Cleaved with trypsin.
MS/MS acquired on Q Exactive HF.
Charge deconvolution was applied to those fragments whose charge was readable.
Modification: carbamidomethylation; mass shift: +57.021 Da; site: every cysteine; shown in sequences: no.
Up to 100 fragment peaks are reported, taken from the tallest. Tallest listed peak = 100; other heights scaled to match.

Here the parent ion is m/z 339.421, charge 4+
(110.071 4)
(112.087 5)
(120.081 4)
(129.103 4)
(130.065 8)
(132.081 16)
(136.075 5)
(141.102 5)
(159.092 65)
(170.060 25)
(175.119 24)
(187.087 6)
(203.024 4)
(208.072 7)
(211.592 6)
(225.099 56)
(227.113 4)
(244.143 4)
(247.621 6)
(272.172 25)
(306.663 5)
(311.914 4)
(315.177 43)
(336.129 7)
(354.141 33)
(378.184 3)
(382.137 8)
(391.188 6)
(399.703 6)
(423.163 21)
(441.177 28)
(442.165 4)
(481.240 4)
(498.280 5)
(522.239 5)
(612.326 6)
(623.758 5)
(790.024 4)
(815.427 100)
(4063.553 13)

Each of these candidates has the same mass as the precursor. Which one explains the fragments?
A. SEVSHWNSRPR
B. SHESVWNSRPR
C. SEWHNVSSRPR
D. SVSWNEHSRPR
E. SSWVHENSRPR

Answer: B

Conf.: almost certain, 99%
Annotation:
175.119: y1
272.172: y2
315.177: y5^2
815.427: y6
225.099: b2
354.141: b3
441.177: b4
498.280: y4-NH3
612.326: y5-NH3
306.663: y5-NH3^2
399.703: y6-NH3^2
336.129: b3-H2O
423.163: b4-H2O
244.143: internal-SR
110.071: imm H
112.087: imm R-NH3
159.092: imm W